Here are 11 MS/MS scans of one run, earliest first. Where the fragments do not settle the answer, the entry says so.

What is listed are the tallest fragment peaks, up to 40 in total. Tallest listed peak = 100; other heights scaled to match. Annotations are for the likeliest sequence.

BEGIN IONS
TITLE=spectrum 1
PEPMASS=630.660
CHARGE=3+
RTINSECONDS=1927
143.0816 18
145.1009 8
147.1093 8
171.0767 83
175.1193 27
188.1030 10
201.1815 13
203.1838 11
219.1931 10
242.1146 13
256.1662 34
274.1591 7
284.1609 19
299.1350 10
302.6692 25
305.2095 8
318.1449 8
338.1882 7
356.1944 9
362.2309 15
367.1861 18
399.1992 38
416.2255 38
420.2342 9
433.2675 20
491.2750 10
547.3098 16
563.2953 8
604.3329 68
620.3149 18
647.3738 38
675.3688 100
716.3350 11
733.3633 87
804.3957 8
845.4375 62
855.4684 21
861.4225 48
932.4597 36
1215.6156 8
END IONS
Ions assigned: 175.12 -> y1; 416.23 -> y4; 563.30 -> y5; 620.31 -> y6; 733.36 -> y7; 367.19 -> y7++; 804.40 -> y8; 861.42 -> y9; 932.46 -> y10; 1215.62 -> y13; 362.23 -> b1; 433.27 -> b2; 547.31 -> b3; 604.33 -> b4; 675.37 -> b5; 845.44 -> b7; 399.20 -> y4-NH3; 716.34 -> y7-NH3; 647.37 -> a5; 143.08 -> internal P(+15.99)G-CO; 171.08 -> internal P(+15.99)G; 242.11 -> internal GAP(+15.99); 284.16 -> internal P(+15.99)GI; 299.14 -> internal GAP(+15.99)G; 318.14 -> internal P(+15.99)GF
Call: (+304.21)-GANGAP(+15.99)GIAGAP(+15.99)GFP(+15.99)GAR (leaning, 75%)

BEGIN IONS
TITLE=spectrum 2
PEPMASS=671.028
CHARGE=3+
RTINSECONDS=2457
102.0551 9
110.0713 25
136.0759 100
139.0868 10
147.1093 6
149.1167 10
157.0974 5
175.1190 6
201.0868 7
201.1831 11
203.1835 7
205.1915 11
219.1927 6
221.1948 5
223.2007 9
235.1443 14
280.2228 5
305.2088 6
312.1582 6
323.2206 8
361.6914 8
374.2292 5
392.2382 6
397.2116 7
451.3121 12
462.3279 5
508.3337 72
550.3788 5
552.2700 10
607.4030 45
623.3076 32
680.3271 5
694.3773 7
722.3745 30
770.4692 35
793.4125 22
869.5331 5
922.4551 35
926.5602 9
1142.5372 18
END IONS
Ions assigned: nothing assigned
Call: unassigned

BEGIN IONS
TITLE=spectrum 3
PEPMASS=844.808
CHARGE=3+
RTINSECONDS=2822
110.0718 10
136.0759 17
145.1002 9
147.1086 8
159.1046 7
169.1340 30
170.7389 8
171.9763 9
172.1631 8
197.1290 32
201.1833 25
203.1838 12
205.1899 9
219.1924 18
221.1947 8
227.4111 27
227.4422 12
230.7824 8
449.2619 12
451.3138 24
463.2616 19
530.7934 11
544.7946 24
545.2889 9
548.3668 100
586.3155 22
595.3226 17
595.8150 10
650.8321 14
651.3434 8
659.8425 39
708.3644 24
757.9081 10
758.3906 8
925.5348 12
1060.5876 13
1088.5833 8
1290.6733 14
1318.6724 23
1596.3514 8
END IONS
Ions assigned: 451.31 -> y1; 548.37 -> y2; 925.53 -> b5; 463.26 -> b5++; 1088.58 -> b6; 544.79 -> b6++; 595.32 -> b7++; 1318.67 -> b8; 659.84 -> b8++; 708.36 -> b9++; 757.91 -> b10++; 586.32 -> b7-H2O++; 650.83 -> b8-H2O++; 1060.59 -> a6; 1290.67 -> a8; 169.13 -> internal PV-CO; 197.13 -> internal PV; 136.08 -> Y immonium
Call: (+304.21)-RFGPYYTEPVIAGLDPK(+304.21) selected as M+1 (confident, 99%)
Formula: C105[13C]14H183N27[15N]2O31
Monoisotopic mass: 2530.4045 Da
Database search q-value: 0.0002
Organism: Capra hircus

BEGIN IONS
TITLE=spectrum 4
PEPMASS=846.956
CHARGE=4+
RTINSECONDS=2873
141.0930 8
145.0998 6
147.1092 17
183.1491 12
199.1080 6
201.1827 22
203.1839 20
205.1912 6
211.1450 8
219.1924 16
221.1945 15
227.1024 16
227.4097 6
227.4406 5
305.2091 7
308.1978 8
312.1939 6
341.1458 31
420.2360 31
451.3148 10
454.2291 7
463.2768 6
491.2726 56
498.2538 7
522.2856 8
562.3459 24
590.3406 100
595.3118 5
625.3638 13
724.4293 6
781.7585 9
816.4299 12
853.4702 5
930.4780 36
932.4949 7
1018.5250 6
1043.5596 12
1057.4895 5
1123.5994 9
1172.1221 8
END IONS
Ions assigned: 451.31 -> y1; 625.36 -> y2; 724.43 -> y3; 853.47 -> y4; 932.49 -> y19+++; 420.24 -> b1; 491.27 -> b2; 590.34 -> b3; 816.43 -> b5; 930.48 -> b6; 1043.56 -> b7; 463.28 -> a2; 562.35 -> a3; 199.11 -> internal PE-CO; 227.10 -> internal PE; 341.15 -> internal PEN; 454.23 -> internal PENL; 498.25 -> internal PLTAD; 305.21 -> whole tag
Call: (+304.21)-DAVPENLPPLTADFAEDK(+304.21)EVC(+71.04)K(+304.21) (tentative, 40%)

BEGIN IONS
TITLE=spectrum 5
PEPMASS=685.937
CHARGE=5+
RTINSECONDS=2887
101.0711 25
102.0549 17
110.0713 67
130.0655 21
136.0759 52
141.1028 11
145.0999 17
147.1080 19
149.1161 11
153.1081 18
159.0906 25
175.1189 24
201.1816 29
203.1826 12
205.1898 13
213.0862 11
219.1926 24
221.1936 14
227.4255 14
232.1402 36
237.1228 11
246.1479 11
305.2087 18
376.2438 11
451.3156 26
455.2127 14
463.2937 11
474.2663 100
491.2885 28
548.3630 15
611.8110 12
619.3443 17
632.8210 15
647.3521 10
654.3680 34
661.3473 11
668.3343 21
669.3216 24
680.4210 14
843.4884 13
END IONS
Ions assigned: 451.32 -> y1; 680.42 -> y3; 843.49 -> y4; 491.29 -> b1; 619.34 -> b2; 463.29 -> a1; 101.07 -> Q immonium; 102.05 -> E immonium; 110.07 -> H immonium; 136.08 -> Y immonium; 159.09 -> W immonium; 305.21 -> whole tag
Call: (+304.21)-WQEGDTYAC(+57.02)VVMHEALHNHYTQK(+304.21) (tentative, 60%)

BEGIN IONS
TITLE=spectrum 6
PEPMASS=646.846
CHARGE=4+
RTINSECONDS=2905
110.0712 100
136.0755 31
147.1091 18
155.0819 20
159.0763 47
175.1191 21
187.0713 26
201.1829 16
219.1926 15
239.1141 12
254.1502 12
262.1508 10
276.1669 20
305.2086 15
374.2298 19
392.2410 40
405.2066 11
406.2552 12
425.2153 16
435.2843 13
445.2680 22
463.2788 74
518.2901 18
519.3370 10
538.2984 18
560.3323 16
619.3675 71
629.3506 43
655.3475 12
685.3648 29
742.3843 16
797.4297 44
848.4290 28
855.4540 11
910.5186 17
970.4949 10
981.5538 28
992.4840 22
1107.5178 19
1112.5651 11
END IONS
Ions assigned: 175.12 -> y1; 276.17 -> y2; 405.21 -> y3; 518.29 -> y4; 655.35 -> y5; 742.38 -> y6; 855.45 -> y7; 970.49 -> y8; 1112.57 -> y10; 406.26 -> b1; 519.34 -> b2; 797.43 -> b4; 910.52 -> b5; 981.55 -> b6; 254.15 -> internal PGV; 110.07 -> H immonium; 136.08 -> Y immonium; 305.21 -> whole tag
Call: (+304.21)-TLYDIAHTPGVAADLSHIETR (confident, 99%)
Formula: C107[13C]7H182N31[15N]O36
Monoisotopic mass: 2583.3600 Da
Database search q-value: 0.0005
Organism: Capra hircus
Specificity: one end was not made by the enzyme

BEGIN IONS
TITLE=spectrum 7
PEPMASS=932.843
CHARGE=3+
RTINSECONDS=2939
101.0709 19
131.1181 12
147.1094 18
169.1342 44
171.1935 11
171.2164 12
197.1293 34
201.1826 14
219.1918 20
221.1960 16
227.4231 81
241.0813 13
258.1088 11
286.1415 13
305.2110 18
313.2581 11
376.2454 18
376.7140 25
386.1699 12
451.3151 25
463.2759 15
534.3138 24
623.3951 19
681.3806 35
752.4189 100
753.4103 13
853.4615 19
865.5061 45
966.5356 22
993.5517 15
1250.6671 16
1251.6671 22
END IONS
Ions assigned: 451.32 -> y1; 623.40 -> y3; 853.46 -> y5; 966.54 -> y6; 1251.67 -> y9; 376.25 -> b1; 463.28 -> b2; 534.31 -> b3; 681.38 -> b4; 752.42 -> b5; 865.51 -> b6; 993.55 -> b7; 1250.67 -> b9; 258.11 -> internal QE; 101.07 -> Q immonium; 305.21 -> whole tag
Call: (+304.21)-ASAFALQEQPVVN(+0.98)AVIDDATK(+304.21) (fairly confident, 90%)
Formula: C110[13C]14H202N30[15N]2O40
Monoisotopic mass: 2795.5166 Da

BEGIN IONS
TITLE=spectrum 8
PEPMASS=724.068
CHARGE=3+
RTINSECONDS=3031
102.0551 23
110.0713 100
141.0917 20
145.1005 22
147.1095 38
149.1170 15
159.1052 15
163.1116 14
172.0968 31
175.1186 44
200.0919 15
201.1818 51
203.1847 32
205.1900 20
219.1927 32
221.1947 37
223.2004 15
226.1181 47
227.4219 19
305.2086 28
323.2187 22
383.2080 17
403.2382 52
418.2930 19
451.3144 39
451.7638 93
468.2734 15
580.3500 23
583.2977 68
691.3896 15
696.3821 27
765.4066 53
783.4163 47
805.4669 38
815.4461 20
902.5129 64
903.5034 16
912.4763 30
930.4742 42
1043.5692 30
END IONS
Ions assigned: 451.31 -> y1; 580.35 -> y2; 805.47 -> y4; 403.24 -> y4++; 902.51 -> y5; 451.76 -> y5++; 468.27 -> b1; 583.30 -> b2; 696.38 -> b3; 783.42 -> b4; 930.47 -> b5; 1043.57 -> b6; 691.39 -> y3-NH3; 765.41 -> b4-H2O; 912.48 -> b5-H2O; 226.12 -> internal PQ; 102.06 -> E immonium; 305.21 -> whole tag
Call: (+304.21)-YDLSFLPQPPQEK(+304.21) (confident, 99%)
Formula: C87[13C]14H156N22[15N]2O28
Monoisotopic mass: 2169.1931 Da
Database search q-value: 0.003
Specificity: one end was not made by the enzyme

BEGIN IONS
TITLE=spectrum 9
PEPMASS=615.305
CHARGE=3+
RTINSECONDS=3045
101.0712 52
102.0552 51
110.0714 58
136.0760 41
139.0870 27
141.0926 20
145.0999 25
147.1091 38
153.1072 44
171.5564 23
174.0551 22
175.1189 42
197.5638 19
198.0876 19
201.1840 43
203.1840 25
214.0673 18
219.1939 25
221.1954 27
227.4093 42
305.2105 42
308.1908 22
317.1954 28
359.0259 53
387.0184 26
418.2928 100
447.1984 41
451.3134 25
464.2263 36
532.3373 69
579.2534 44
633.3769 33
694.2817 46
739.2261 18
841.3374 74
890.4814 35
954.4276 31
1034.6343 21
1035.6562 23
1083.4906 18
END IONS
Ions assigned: 175.12 -> y1; 464.23 -> y3; 579.25 -> y4; 694.28 -> y5; 841.34 -> y6; 954.43 -> y7; 1083.49 -> y8; 418.29 -> b1; 532.34 -> b2; 633.38 -> b3; 890.48 -> b5; 447.20 -> y3-NH3; 101.07 -> Q immonium; 102.06 -> E immonium; 305.21 -> whole tag
Call: (+304.21)-LNTQEIFDDW(+31.99)AR (fairly confident, 90%)
Formula: C74[13C]7H122N21[15N]O27
Monoisotopic mass: 1842.9055 Da
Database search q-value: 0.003

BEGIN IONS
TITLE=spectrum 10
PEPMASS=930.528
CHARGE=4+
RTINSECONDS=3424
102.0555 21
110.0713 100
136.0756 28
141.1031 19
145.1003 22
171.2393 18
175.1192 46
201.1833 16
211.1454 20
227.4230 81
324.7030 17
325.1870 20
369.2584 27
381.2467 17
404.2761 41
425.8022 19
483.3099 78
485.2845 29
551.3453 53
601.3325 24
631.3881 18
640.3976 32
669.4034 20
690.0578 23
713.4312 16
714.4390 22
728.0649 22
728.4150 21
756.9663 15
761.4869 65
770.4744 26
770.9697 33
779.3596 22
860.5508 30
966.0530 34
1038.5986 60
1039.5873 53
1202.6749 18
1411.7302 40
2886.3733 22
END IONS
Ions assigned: 175.12 -> y1; 601.33 -> y5; 1038.60 -> y9; 369.26 -> b1++; 425.80 -> b2++; 483.31 -> b3++; 640.40 -> b6++; 770.47 -> b8++; 966.05 -> b11++; 690.06 -> b12+++; 728.06 -> b13+++; 631.39 -> b6-H2O++; 211.15 -> internal PL; 325.19 -> internal PLN; 102.06 -> E immonium; 110.07 -> H immonium; 136.08 -> Y immonium; 770.97 -> b8++ 13C
Call: (+304.21)-K(+304.21)LN(+0.98)NLSFLYLDHNALESVPLNLPESLR (fairly confident, 85%)
Formula: C155[13C]14H272N42[15N]2O49
Monoisotopic mass: 3718.0555 Da
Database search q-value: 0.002
Organism: Capra hircus

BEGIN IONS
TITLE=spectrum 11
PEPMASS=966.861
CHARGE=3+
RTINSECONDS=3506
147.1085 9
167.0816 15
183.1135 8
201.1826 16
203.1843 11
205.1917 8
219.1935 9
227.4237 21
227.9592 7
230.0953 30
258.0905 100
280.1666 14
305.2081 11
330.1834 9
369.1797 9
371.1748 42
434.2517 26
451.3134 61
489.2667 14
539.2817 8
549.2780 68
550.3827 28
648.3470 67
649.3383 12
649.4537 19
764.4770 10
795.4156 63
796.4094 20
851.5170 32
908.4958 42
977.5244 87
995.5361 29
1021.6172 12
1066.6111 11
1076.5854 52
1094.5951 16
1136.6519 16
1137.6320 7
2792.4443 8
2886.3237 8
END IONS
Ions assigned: 451.31 -> y1; 550.38 -> y2; 649.45 -> y3; 764.48 -> y4; 851.52 -> y5; 1021.62 -> y7; 1136.65 -> y8; 434.25 -> b1; 549.28 -> b2; 648.35 -> b3; 795.42 -> b4; 908.50 -> b5; 995.54 -> b6; 1094.60 -> b7; 977.52 -> b6-H2O; 1076.59 -> b7-H2O; 230.10 -> internal PC(+57.02)-CO; 258.09 -> internal PC(+57.02); 371.17 -> internal PC(+57.02)I; 305.21 -> whole tag
Call: (+304.21)-EDVFLSVPC(+57.02)ILGQN(+0.98)GISDVVK(+304.21) (fairly confident, 90%)
Formula: C115[13C]14H212N30[15N]2O40S
Monoisotopic mass: 2897.5670 Da

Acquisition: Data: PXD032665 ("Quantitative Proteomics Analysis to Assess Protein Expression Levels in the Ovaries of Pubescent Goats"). The sample material stems from Capra hircus. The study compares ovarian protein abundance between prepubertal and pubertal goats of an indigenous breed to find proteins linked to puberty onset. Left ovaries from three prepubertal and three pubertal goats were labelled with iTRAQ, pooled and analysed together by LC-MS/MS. Conditions of this sample: strain: Anhui white goat; material: ovary; itraq mix: prepubertal and pubertal ovaries. The digestion used trypsin. The data come from Q Exactive HF.